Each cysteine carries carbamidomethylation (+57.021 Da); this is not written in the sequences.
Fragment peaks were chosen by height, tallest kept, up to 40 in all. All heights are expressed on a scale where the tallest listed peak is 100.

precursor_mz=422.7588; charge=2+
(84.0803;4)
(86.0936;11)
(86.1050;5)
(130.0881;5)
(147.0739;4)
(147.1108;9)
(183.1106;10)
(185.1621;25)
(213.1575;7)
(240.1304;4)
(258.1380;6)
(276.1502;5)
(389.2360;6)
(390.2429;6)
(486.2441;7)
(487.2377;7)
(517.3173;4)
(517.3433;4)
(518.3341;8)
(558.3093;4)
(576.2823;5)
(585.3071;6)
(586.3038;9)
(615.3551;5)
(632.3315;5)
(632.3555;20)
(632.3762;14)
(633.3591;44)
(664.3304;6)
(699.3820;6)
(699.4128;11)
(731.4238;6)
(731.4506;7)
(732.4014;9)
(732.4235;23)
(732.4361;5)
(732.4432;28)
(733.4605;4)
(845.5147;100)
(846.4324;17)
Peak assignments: 147.11 (y1 +K), 276.15 (y2 +E), 389.24 (y3 +L), 632.36 (y5 +DK), 731.42 (y6 +V), 213.16 (b2 +IV), 185.16 (a2), 84.08 (K-17 immonium), 86.09 (L/I immonium)
Candidates, best first:
1. IVDKLEK - 0.99
Modified residues: none; Formula: C38H69N9O12; Precursor mass error: -4.2 ppm; Share of listed intensity explained: 20%; Bond coverage: 5 of 6; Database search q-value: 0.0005; Protein's organism: Helicobacter pylori; Residues whose order the peaks leave open: D3-K4

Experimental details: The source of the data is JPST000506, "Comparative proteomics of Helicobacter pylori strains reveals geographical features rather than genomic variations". Conditions of this sample: organism: Helicobacter pylori. Digestion was done with trypsin.